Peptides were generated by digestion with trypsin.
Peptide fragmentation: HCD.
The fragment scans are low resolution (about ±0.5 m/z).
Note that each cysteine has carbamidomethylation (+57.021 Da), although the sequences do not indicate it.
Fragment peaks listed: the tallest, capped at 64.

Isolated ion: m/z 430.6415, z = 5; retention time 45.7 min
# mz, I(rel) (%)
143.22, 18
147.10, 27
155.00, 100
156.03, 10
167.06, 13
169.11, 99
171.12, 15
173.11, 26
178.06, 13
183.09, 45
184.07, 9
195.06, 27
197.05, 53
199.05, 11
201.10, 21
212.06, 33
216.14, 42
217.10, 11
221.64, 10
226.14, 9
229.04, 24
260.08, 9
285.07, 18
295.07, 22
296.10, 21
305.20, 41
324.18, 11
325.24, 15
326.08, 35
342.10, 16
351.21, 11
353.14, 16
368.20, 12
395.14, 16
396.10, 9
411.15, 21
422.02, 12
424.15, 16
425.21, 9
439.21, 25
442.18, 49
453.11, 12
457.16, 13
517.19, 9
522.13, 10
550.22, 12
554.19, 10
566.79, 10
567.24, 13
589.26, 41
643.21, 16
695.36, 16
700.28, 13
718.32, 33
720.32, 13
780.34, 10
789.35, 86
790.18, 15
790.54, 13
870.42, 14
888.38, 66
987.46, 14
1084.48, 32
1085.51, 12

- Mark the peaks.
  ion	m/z
y_1 +K	147.10
y_3 +GT	305.20
y_4 +H	442.18
y_4^2+	221.64
y_5 +F	589.26
y_6 +E	718.32
y_7 +A	789.35
y_7^2+	395.14
y_8 +V	888.38
y_9 +V	987.46
y_10 +P	1084.48
y_13^2+ +NLK	720.32
b_2 +EA	201.10
y_4-18	424.15
y_6-18	700.28
y_8-18	870.42
b_2-18	183.09
b_4-18	353.14
a_2	173.11
y_7 13C	790.18
y_10 13C	1085.51

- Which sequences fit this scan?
  EAGLKPNNLKPVVAEFHGTK (almost certain, 99%)

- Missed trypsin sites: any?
  None present.